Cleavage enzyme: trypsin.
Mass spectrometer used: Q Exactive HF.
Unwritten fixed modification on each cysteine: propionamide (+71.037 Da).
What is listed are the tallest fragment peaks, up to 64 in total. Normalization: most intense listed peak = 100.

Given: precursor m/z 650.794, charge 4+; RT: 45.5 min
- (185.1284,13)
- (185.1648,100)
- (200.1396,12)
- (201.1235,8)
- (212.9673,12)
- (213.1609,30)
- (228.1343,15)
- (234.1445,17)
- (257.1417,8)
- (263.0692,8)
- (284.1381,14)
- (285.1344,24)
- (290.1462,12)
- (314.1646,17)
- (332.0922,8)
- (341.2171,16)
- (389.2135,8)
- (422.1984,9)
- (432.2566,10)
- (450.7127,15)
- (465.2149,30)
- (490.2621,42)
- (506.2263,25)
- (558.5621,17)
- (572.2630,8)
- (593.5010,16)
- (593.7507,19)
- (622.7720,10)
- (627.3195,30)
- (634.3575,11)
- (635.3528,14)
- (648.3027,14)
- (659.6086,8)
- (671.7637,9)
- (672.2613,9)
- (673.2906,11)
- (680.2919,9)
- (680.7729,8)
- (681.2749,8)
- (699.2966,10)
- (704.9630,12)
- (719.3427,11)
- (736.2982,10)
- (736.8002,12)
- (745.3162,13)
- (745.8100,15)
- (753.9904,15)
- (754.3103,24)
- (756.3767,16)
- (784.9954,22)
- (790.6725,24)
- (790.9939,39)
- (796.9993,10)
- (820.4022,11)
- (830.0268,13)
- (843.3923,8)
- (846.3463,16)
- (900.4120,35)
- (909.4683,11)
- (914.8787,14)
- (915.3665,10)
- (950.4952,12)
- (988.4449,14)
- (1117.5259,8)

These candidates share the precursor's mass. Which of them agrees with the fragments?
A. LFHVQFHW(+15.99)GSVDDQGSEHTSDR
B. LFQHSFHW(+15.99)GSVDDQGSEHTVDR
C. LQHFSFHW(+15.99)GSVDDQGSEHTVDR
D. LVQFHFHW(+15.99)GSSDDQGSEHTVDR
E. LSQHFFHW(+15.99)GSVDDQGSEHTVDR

Selected: D, LVQFHFHW(+15.99)GSSDDQGSEHTVDR. Totals of matched b and y ions: 6 for A, 11 for B, 11 for C, 20 for D and 12 for E.

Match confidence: 90%
Interpreted peaks:
a2 185.1648
y4 490.2621
y8 900.4120
y5 627.3195
b2 213.1609
y9-NH3^2 506.2263
internal FH 285.1344
y5^2 314.1646
b3 341.2171
y6 756.3767
y15^2 846.3463
internal VQ 228.1343
y19^3 753.9904
y8^2 450.7127
y16^2 914.8787
y14^2 745.3162
y14-NH3^2 736.8002
internal VQ-CO 200.1396
y18^3 704.9630
y2 290.1462
b7 909.4683
y12^2 673.2906
y14-H2O^2 736.2982
y7^2 422.1984
y3 389.2135
internal FH-CO 257.1417
internal TV 201.1235
y10^2 572.2630
y7 843.3923